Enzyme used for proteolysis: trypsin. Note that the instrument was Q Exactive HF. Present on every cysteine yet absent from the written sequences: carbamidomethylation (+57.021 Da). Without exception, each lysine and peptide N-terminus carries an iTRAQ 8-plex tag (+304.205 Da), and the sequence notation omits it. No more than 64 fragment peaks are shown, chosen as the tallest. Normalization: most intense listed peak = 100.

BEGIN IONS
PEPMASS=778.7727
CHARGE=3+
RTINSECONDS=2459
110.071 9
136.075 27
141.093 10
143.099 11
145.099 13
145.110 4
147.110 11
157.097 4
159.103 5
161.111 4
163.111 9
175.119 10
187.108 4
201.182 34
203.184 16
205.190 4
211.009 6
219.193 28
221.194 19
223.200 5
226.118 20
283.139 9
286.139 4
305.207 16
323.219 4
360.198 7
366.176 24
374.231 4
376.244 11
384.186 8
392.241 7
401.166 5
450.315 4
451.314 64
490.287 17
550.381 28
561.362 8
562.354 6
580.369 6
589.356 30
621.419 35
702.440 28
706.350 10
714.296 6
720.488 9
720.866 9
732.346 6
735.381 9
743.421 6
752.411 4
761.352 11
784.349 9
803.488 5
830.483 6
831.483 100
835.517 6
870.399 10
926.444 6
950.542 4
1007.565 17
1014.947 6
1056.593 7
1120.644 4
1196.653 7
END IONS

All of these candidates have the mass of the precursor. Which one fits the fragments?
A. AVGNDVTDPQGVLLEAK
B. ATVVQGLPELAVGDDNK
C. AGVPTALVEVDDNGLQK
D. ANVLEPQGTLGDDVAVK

D (ANVLEPQGTLGDDVAVK). Matched b and y fragment ions: 2 for A, 3 for B, 2 for C and 15 for D.

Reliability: 99%
Explained peaks: 831.483 -> b5, 451.314 -> y1, 621.419 -> y3, 589.356 -> b3, 550.381 -> y2, 702.440 -> b4, 226.118 -> int(PQ), 1007.565 -> y7, 490.287 -> b2, 376.244 -> b1, 720.488 -> y4, 283.139 -> int(PQG), 384.186 -> int(PQGT), 561.362 -> a3, 1056.593 -> b7, 1196.653 -> b9-H2O, 743.421 -> y12-H2O++, 835.517 -> y5, 803.488 -> a5, 401.166 -> int(LGDD), 752.411 -> y12++, 1120.644 -> y8, 950.542 -> y6, 286.139 -> int(LGD)